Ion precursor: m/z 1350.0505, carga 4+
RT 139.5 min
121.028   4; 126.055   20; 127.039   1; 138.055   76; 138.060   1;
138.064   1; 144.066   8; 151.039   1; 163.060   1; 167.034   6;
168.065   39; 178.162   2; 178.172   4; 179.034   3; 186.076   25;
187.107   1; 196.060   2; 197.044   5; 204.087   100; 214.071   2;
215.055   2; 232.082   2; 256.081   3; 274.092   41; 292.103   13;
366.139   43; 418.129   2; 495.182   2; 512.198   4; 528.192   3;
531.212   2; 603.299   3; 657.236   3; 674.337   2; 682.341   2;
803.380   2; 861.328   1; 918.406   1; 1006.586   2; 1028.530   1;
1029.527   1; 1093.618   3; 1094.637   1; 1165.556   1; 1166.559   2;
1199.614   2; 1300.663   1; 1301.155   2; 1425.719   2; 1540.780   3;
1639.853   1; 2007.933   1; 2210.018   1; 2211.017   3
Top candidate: unassigned
Neutral mass: 5396.173 Da

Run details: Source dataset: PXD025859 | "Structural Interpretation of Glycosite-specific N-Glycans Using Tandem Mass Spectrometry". Conditions of this sample: organism: Mus musculus; material: brain; treatment: untreated; extract: C18 desalting, MAX then HILIC glycopeptide enrichment. The proteins had been digested by trypsin. The mass spectrometer used was Orbitrap Fusion Lumos, with HCD as the fragmentation method.